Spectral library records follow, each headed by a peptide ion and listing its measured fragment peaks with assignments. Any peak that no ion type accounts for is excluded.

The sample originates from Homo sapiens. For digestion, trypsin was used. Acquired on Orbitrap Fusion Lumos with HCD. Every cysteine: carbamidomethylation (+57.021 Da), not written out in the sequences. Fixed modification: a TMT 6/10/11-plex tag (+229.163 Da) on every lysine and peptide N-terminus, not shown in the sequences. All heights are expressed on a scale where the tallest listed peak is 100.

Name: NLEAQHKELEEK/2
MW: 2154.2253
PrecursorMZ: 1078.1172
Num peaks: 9
230.170 100 cleaved tag
344.215 30 b(1)
376.277 50 y(1)
457.299 23 b(2)
505.315 37 y(2)
586.339 42 b(3)
657.379 29 b(4)
785.441 23 b(5)
876.494 27 y(5)
Confidence: 99%

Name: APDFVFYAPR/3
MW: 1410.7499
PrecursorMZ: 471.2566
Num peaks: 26
120.081 59 imm(F)
136.076 13 imm(Y)
158.092 3 y(1)-17
175.119 9 y(1)
213.087 2 int(PD)
230.170 8 cleaved tag
255.145 26 y(2)-17
272.172 13 y(2)
273.212 6 a(1)
283.144 11 int(FY-28)
301.207 23 b(1)
311.139 5 int(FY)
326.183 7 y(3)-17
343.209 21 y(3)
360.156 2 int(PDF)
382.177 1 int(FYA)
506.272 45 y(4)
513.287 100 b(3)
632.360 13 a(4)
636.316 1 y(5)-17
653.340 59 y(5)
660.355 65 b(4)
731.428 8 a(5)
752.407 4 y(6)
759.422 16 b(5)
906.489 2 b(6)
Confidence: 99%

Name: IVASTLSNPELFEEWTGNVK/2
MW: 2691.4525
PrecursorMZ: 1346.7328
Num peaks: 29
230.170 100 cleaved tag
315.258 30 a(1)
340.187 12 int(PEL)
343.254 73 b(1)
376.277 52 y(1)
442.323 70 b(2)
475.346 25 y(2)
485.368 8 a(3)
513.359 50 b(3)
589.386 12 y(3)
600.392 42 b(4)
646.410 39 y(4)
683.430 33 b(5)-18
701.438 42 b(5)
747.455 46 y(5)
796.510 21 b(6)-18
814.524 48 b(6)
883.559 21 b(7)-18
901.555 46 b(7)
933.538 30 y(6)
997.576 26 b(8)-18
1015.598 67 b(8)
1062.582 27 y(7)
1191.618 17 y(8)
1241.698 10 b(10)
1338.235 20 p-17^2
1338.703 34 y(9)
1451.784 13 y(10)
1677.880 13 y(12)
Confidence: 99%

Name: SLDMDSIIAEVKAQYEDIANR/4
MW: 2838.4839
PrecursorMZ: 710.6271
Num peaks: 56
136.076 6 imm(Y)
157.134 5 int(IA-28)
158.094 2 y(1)-17
173.092 3 int(AE-28)
173.129 4 int(SI-28)
175.119 12 y(1)
185.129 7 int(IA)
201.087 4 int(AE)
201.123 4 int(SI)
230.171 23 cleaved tag
247.076 2 int(DM)
272.136 5 y(2)-17
289.162 3 y(2)
314.172 3 int(IAE)
317.204 3 b(1)
343.172 3 y(3)-17
360.200 8 y(3)
408.142 4 int(YED)
429.303 2 int(KA)
430.287 6 b(2)
457.334 4 int(VK)
473.283 35 y(4)
495.741 3 y(8)-18^2
545.314 42 b(3)
557.360 4 int(KAQ)
568.364 2 int(EVK-18)
586.377 9 int(EVK)
588.311 15 y(5)
656.426 4 int(VKAQ)
657.415 17 int(AEVK)
676.355 15 b(4)
717.354 13 y(6)
718.889 31 y(10)^2
759.918 3 y(11)-17^2
768.423 33 y(11)^2
791.380 52 b(5)
823.938 7 y(12)-18^2
832.944 45 y(12)^2
850.423 10 a(6)
859.952 8 y(13)-17^2
860.403 67 b(6)-18
868.461 92 y(13)^2
878.411 100 b(6)
880.414 34 y(7)
880.999 4 b(12)^2
925.003 59 y(14)^2
963.500 13 a(7)
973.484 19 b(7)-18
980.548 2 b(14)^2
981.543 7 y(15)^2
990.471 4 y(8)-18
991.493 62 b(7)
1008.474 9 y(8)
1079.509 18 y(9)
1104.581 6 b(8)
1175.616 2 b(9)
Confidence: 99%

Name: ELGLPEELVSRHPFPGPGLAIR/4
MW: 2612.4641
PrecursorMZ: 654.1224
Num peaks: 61
110.071 7 imm(H)
120.081 4 imm(F)
155.081 6 int(PG)
175.119 11 y(1)
199.107 7 int(PE-28)
217.133 17 int(PF-28)
227.103 13 int(PE)
230.170 9 cleaved tag
245.128 4 int(PF)
259.093 2 int(EE)
288.202 2 y(2)
309.157 3 int(PGPG)
313.703 21 y(6)^2
331.218 3 a(1)
342.213 2 y(7)^2
356.145 16 int(PEE)
359.214 7 b(1)
390.740 30 y(8)^2
464.277 3 y(9)^2
469.231 3 int(LPEE)
472.300 9 b(2)
493.274 3 int(PGPGLA)
529.320 62 b(3)
562.983 3 b(13)^3
614.407 22 a(4)
626.398 24 y(6)
642.402 90 b(4)
658.031 4 y(18)^3
658.365 7 y(18)^3+i
659.382 4 y(12)^2
683.419 34 y(7)
694.387 3 y(13)-17^2
702.897 21 y(13)^2
717.912 3 b(11)-18^2
726.917 34 b(11)^2
743.923 4 y(14)-17^2
752.430 28 y(14)^2
763.448 6 y(8)-17
780.472 100 y(8)
786.936 4 b(12)-17^2
795.445 50 b(12)^2
800.467 3 y(15)-17^2
808.973 18 y(15)^2
809.474 23 y(15)^2+i
843.971 4 b(13)^2
844.474 4 b(13)^2+i
864.488 5 y(16)-18^2
868.496 13 b(6)
873.494 21 y(16)^2
917.506 20 b(14)^2
918.007 25 b(14)^2+i
927.539 5 y(9)
938.015 15 y(17)^2
938.518 20 y(17)^2+i
978.025 2 y(18)-17^2
986.540 11 y(18)^2
987.043 15 y(18)^2+i
997.538 18 b(7)
1024.592 11 y(10)
1110.630 4 b(8)
1161.653 5 y(11)
Confidence: 99%